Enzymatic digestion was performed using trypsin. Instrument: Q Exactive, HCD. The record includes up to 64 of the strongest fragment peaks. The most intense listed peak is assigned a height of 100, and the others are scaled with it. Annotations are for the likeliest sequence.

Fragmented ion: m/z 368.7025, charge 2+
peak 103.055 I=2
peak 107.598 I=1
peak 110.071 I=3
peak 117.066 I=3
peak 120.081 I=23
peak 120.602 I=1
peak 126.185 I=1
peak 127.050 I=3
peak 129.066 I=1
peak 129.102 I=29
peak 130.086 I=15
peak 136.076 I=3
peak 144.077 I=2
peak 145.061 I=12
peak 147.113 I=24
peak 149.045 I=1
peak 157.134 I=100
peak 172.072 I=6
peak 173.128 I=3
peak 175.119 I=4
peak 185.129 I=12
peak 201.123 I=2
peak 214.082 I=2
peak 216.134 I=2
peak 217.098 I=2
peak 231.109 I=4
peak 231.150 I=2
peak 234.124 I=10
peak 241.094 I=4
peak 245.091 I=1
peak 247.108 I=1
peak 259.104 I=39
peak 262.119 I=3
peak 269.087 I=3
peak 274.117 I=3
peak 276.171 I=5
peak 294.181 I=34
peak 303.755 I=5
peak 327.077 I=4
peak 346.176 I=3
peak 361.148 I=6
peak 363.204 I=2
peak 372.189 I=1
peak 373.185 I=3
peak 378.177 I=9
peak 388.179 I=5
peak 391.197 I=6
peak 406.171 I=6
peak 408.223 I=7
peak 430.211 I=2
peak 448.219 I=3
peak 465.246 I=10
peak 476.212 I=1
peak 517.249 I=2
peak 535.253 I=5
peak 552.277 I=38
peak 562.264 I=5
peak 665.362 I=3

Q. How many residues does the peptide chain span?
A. Peptide length = 7 residues.

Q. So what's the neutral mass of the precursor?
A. The m/z less the proton mass (1.00728), all multiplied by 2, is 735.390 Da.

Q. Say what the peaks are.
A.
y1 +K 147.113
y2 +F 294.181
y3 +N 408.223
y4 +G 465.246
y5 +S 552.277
y6 +L 665.362
b2 +AL 185.129
y1-H2O 129.102
y1-NH3 130.086
y2-H2O 276.171
y3-NH3 391.197
y4-NH3 448.219
y5-NH3 535.253
a2 157.134
internal SG-CO 117.066
internal SG-H2O 127.050
internal GN-CO 144.077
internal SG 145.061
internal GN 172.072
internal LS-CO 173.128
internal LS 201.123
internal NF-CO 234.124
internal SGN-H2O 241.094
internal SGN 259.104
internal NF 262.119
internal LSGN 372.189
internal SGNF 406.171
imm. F 120.081

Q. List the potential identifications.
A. ALSGNFK, probability 0.99